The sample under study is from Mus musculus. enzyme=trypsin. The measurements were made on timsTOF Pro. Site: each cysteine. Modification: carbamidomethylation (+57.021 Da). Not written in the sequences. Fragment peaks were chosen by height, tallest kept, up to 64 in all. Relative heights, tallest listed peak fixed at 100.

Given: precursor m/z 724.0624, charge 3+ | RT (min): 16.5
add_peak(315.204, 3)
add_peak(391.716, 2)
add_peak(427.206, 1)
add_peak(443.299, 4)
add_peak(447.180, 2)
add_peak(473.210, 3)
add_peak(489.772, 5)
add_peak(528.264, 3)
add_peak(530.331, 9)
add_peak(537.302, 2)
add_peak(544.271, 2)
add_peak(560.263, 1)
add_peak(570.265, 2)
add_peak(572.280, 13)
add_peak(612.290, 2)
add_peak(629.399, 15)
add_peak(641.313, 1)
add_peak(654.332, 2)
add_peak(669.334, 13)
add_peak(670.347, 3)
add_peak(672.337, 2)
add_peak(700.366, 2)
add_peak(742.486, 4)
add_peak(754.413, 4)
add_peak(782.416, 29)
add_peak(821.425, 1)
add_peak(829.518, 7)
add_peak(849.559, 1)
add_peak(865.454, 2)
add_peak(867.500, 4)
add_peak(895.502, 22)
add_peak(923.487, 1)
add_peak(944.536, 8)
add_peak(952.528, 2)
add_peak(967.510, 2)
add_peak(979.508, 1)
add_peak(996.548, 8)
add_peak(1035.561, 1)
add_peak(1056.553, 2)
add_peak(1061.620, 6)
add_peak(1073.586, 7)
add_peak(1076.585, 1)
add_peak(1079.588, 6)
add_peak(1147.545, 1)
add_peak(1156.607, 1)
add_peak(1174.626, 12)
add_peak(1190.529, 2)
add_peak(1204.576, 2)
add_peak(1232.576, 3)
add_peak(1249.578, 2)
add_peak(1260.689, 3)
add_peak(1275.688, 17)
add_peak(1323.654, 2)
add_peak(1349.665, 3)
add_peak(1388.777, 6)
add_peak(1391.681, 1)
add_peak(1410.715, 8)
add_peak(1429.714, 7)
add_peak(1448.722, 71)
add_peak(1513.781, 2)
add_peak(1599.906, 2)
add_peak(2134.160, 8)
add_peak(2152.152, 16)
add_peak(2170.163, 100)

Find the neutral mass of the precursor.
A neutral mass of 2169.165 Da follows from (m/z − 1.00728) × 3.

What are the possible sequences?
{"GSRGDVPILTTEDSIVSKPAK": 0.99}

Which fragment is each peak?
315.204  y3
391.716  b8^2+
443.299  y4
473.210  b5
489.772  b10-H2O^2+
530.331  y5
537.302  y10^2+
572.280  b6
629.399  y6
669.334  b7
742.486  y7
782.416  b8
829.518  y8
895.502  b9
944.536  y9
996.548  b10
1056.553  y10-NH3
1073.586  y10
1079.588  b11-H2O
1174.626  y11
1275.688  y12
1323.654  b13-H2O
1388.777  y13